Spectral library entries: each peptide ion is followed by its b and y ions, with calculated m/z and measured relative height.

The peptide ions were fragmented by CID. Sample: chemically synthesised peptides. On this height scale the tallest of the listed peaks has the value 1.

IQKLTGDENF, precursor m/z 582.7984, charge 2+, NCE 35
923.447[1.00] = y8
500.259[0.61] = b9²⁺
483.329[0.49] = b4
242.150[0.40] = b2
682.268[0.39] = y6
795.352[0.29] = y7
756.425[0.26] = b7
885.468[0.19] = b8
526.256[0.17] = y9²⁺
370.245[0.14] = b3
280.129[0.13] = y2
999.511[0.11] = b9
641.398[0.08] = b6
409.172[0.07] = y3
1051.505[0.06] = y9
524.199[0.05] = y4
443.237[0.05] = b8²⁺
378.716[0.04] = b7²⁺
166.086[0.02] = y1
462.227[0.01] = y8²⁺
321.203[0.01] = b6²⁺
292.692[0.01] = b5²⁺
584.377[0.01] = b5

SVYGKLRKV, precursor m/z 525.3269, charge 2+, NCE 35
432.277[1.00] = y7²⁺
515.366[0.57] = y4
466.787[0.38] = b8²⁺
700.483[0.23] = y6
863.546[0.20] = y7
402.282[0.18] = y3
643.461[0.07] = y5
481.811[0.05] = y8²⁺
804.473[0.04] = b7
350.745[0.04] = y6²⁺
187.108[0.04] = b2
246.181[0.03] = y2
322.234[0.03] = y5²⁺
648.372[0.02] = b6
350.171[0.02] = b3
407.193[0.01] = b4
535.287[0.01] = b5
324.689[0.01] = b6²⁺
932.568[0.01] = b8
258.187[0.01] = y4²⁺
268.147[0.01] = b5²⁺
962.615[0.01] = y8

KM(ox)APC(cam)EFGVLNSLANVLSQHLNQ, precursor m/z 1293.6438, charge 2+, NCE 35
1123.585[1.00] = y10
726.353[0.76] = y6
1550.828[0.75] = y14
1052.548[0.73] = y9
1149.543[0.70] = b10
1120.560[0.69] = y20²⁺
1437.745[0.69] = y13
1263.586[0.68] = b11
839.437[0.64] = y7
1036.459[0.54] = b9
1706.918[0.46] = y16
511.262[0.45] = y4
1107.046[0.44] = b20²⁺
1323.702[0.43] = y12
1534.739[0.42] = b14
1860.935[0.40] = b17
1156.079[0.38] = y21²⁺
1236.670[0.37] = y11
1747.851[0.36] = b16
1463.702[0.30] = b13
938.505[0.29] = y8
1853.987[0.27] = y17
1649.897[0.26] = y15
880.369[0.23] = b7
733.301[0.17] = b6
1648.782[0.17] = b15
1350.618[0.12] = b12
1038.516[0.12] = b19²⁺
639.321[0.11] = y5
1947.967[0.11] = b18
874.429[0.10] = b16²⁺
937.391[0.10] = b8
662.354[0.08] = y12²⁺
974.487[0.06] = b18²⁺
604.258[0.06] = b5
1983.029[0.06] = y18
1072.034[0.04] = y19²⁺
825.452[0.03] = y15²⁺
930.971[0.03] = b17²⁺
732.355[0.03] = b13²⁺
719.376[0.02] = y13²⁺
927.497[0.02] = y17²⁺
444.228[0.01] = b4
632.297[0.01] = b11²⁺
374.203[0.01] = y3

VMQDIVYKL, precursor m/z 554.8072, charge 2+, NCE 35
878.498[1.00] = y7
849.417[0.82] = b7
489.260[0.71] = b8²⁺
587.286[0.57] = b5
686.354[0.51] = b6
423.260[0.37] = y3
522.329[0.36] = y4
977.512[0.33] = b8
231.116[0.32] = b2
260.197[0.29] = y2
750.440[0.28] = y6
505.273[0.18] = y8²⁺
439.753[0.17] = y7²⁺
359.175[0.13] = b3
635.413[0.10] = y5
474.202[0.09] = b4
1009.539[0.05] = y8
261.668[0.01] = y4²⁺

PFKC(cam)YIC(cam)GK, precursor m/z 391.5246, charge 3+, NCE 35
538.257[1.00] = y8²⁺
364.165[0.40] = y3
477.249[0.25] = y4
464.723[0.18] = y7²⁺
800.343[0.15] = y6
640.312[0.10] = y5
348.662[0.10] = b5²⁺
245.128[0.06] = b2
373.223[0.05] = b3
267.131[0.04] = b4²⁺
204.134[0.03] = y2
405.204[0.03] = b6²⁺
513.730[0.03] = b8²⁺
533.254[0.03] = b4
696.317[0.02] = b5
147.113[0.02] = y1
809.401[0.02] = b6
400.675[0.02] = y6²⁺
320.660[0.01] = y5²⁺
485.220[0.01] = b7²⁺
187.115[0.01] = b3²⁺
239.128[0.01] = y4²⁺
182.586[0.01] = y3²⁺
928.438[0.01] = y7

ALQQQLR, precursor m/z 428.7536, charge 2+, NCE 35
336.693[1.00] = y5²⁺
672.379[0.70] = y5
544.320[0.57] = y4
185.128[0.23] = b2
288.203[0.21] = y2
416.262[0.18] = y3
175.119[0.16] = y1
313.187[0.16] = b3
682.388[0.15] = b6
569.304[0.11] = b5
393.235[0.09] = y6²⁺
441.246[0.05] = b4
785.463[0.01] = y6
272.664[0.01] = y4²⁺

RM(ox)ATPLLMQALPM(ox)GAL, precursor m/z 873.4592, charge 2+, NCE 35
1242.670[1.00] = b11
504.249[0.74] = y5
807.912[0.48] = b15²⁺
799.449[0.30] = b7
617.333[0.14] = y6
1129.586[0.13] = b10
930.490[0.13] = b8
1058.549[0.10] = b9
816.428[0.10] = y8
1270.690[0.10] = y12
947.469[0.09] = y9
686.365[0.08] = b6
743.883[0.07] = b13²⁺
476.229[0.07] = b4
772.393[0.07] = b14²⁺
1060.553[0.06] = y10
688.370[0.05] = y7
565.296[0.04] = b10²⁺
670.365[0.02] = b12²⁺
621.839[0.01] = b11²⁺
1371.737[0.01] = y13
304.144[0.01] = b2
375.181[0.01] = b3
465.749[0.01] = b8²⁺
407.196[0.01] = y4
573.281[0.01] = b5
1173.637[0.01] = y11
1442.775[0.01] = y14
260.160[0.01] = y3
1486.758[0.01] = b13
1339.723[0.01] = b12
1543.779[0.01] = b14

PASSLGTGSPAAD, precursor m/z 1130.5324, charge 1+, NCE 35
997.495[1.00] = b12
758.368[0.59] = b9
675.294[0.52] = y8
926.458[0.41] = b11
962.443[0.21] = y11
373.172[0.20] = y4
788.378[0.18] = y9
875.411[0.17] = y10
618.273[0.14] = y7
614.314[0.08] = b7
671.336[0.08] = b8
855.421[0.06] = b10
460.204[0.05] = y5
456.245[0.04] = b5
1033.480[0.03] = y12
513.267[0.03] = b6
517.225[0.02] = y6
343.161[0.02] = b4

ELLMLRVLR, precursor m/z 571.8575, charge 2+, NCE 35
507.336[1.00] = y8²⁺
968.596[0.46] = b8
543.373[0.30] = y4
243.134[0.16] = b2
175.119[0.14] = y1
900.581[0.11] = y7
387.271[0.11] = y3
356.218[0.09] = b3
787.497[0.08] = y6
855.512[0.07] = b7
756.444[0.06] = b6
394.252[0.06] = y6²⁺
656.457[0.05] = y5
450.794[0.05] = y7²⁺
487.258[0.04] = b4
484.802[0.04] = b8²⁺
288.203[0.03] = y2
428.260[0.03] = b7²⁺
1013.665[0.02] = y8
328.732[0.01] = y5²⁺
600.343[0.01] = b5
272.190[0.01] = y4²⁺

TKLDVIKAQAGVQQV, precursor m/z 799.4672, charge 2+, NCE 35
740.928[1.00] = b14²⁺
670.413[0.74] = b6
1224.731[0.64] = b12
928.521[0.64] = y9
997.604[0.48] = b9
1041.605[0.44] = y10
1068.641[0.43] = b10
557.329[0.32] = b5
1352.790[0.30] = b13
676.898[0.25] = b13²⁺
601.330[0.25] = y6
1140.674[0.24] = y11
1368.785[0.24] = y13
869.545[0.23] = b8
1255.700[0.17] = y12
458.261[0.16] = b4
729.389[0.13] = y7
530.293[0.10] = y5
374.203[0.09] = y3
1125.663[0.08] = b11
343.234[0.05] = b3
612.869[0.05] = b12²⁺
748.943[0.04] = y14²⁺
246.145[0.03] = y2
230.150[0.03] = b2
473.272[0.02] = y4
628.354[0.01] = y12²⁺
521.306[0.01] = y10²⁺
563.335[0.01] = b11²⁺
499.306[0.01] = b9²⁺

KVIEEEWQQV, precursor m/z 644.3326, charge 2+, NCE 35
585.793[1.00] = b9²⁺
1042.520[0.53] = b8
914.462[0.31] = b7
470.297[0.29] = b4
599.340[0.29] = b5
728.383[0.28] = b6
521.764[0.24] = b8²⁺
341.255[0.16] = b3
560.283[0.15] = y4
246.145[0.15] = y2
228.171[0.13] = b2
947.411[0.13] = y7
689.325[0.09] = y5
818.368[0.08] = y6
374.203[0.06] = y3
457.735[0.05] = b7²⁺
1170.579[0.03] = b9
1060.495[0.03] = y8
1159.563[0.01] = y9
300.174[0.01] = b5²⁺

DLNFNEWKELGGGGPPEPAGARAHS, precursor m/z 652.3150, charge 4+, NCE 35
659.318[1.00] = y15²⁺
630.808[0.48] = y14²⁺
673.822[0.38] = b11²⁺
573.786[0.34] = y12²⁺
602.297[0.33] = y13²⁺
545.275[0.32] = y11²⁺
759.355[0.31] = b14²⁺
702.333[0.23] = b12²⁺
706.344[0.22] = y21³⁺
625.315[0.22] = y19³⁺
793.381[0.20] = y23³⁺
588.770[0.19] = b9²⁺
755.366[0.16] = y22³⁺
1176.532[0.15] = b9
766.395[0.15] = y8
856.407[0.11] = b16²⁺
598.306[0.09] = y6
733.315[0.08] = b6
439.881[0.07] = y15³⁺
363.853[0.07] = y11³⁺
477.576[0.06] = y16³⁺
496.749[0.06] = y10²⁺
715.860[0.05] = y16²⁺
383.701[0.05] = y8²⁺
780.382[0.05] = y17²⁺
834.403[0.05] = b24³⁺
668.329[0.05] = y20³⁺
919.394[0.04] = b7
524.248[0.04] = b8²⁺
788.717[0.04] = b23³⁺
541.284[0.04] = y5
490.230[0.03] = b4
920.929[0.03] = b17²⁺
343.161[0.03] = b3
669.343[0.03] = y7
420.874[0.03] = y14³⁺
807.881[0.03] = b15²⁺
229.118[0.03] = b2
992.491[0.02] = y10
844.429[0.02] = y18²⁺
470.247[0.02] = y4
1047.489[0.02] = b8
1289.616[0.02] = b10
382.860[0.02] = y12³⁺
937.469[0.02] = y19²⁺
243.109[0.01] = y2
520.590[0.01] = y17³⁺
895.438[0.01] = y9
314.146[0.01] = y3
299.151[0.01] = y9³⁺
1089.544[0.01] = y11
645.312[0.01] = b10²⁺
331.502[0.01] = y10³⁺
448.223[0.01] = y9²⁺
256.137[0.01] = y8³⁺
969.455[0.01] = b18²⁺
1033.484[0.01] = b20²⁺
335.175[0.01] = y7²⁺
1346.638[0.01] = b11
1146.565[0.01] = y12
1517.702[0.01] = b14
1203.587[0.01] = y13
271.146[0.01] = y5²⁺
1189.567[0.01] = y23²⁺
1132.546[0.01] = y22²⁺
200.107[0.01] = y6³⁺
1182.572[0.01] = b23²⁺
1260.608[0.01] = y14
1403.659[0.01] = b12
1460.680[0.01] = b13
1251.101[0.01] = b24²⁺